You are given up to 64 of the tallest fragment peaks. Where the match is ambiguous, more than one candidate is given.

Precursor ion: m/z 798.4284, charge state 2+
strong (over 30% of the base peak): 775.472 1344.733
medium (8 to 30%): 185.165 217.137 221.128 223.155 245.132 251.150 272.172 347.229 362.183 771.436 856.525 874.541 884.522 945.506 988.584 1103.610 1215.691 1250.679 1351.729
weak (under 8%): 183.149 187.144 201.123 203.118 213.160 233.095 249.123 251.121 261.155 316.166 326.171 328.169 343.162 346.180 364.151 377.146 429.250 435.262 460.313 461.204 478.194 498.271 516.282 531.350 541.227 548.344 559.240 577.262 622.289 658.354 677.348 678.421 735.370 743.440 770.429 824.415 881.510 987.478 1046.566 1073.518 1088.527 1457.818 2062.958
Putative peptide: LMTFDNVPFAISLK
Conf.: 99%
PTMs: none
Elemental formula: C75H118N16O20S
Mass error: -0.4 ppm
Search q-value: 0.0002
Species: Saccharomyces cerevisiae
Residues the ladder does not order: L1-M2, S12-K14
Peak assignments: 201.123 -> int. IS | 217.137 -> a2 | 221.128 -> int. TF-28 | 233.095 -> int. MT | 245.132 -> b2 | 249.123 -> int. TF | 316.166 -> int. PFA | 328.169 -> b3-18 | 346.180 -> b3 | 347.229 -> y3 | 364.151 -> int. TFD | 377.146 -> int. FDN | 429.250 -> int. PFAI | 460.313 -> y4 | 478.194 -> int. TFDN | 516.282 -> int. PFAIS | 531.350 -> y5 | 678.421 -> y6 | 775.472 -> y7 | 856.525 -> y8-18 | 874.541 -> y8 | 988.584 -> y9 | 1103.610 -> y10 | 1250.679 -> y11 | 1351.729 -> y12

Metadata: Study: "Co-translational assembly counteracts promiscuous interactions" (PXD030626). Sample from Saccharomyces cerevisiae. For digestion, trypsin was used. Spectra were acquired on Orbitrap Fusion Lumos. Fragment peaks have been charge-reduced to 1+ wherever their charge could be determined.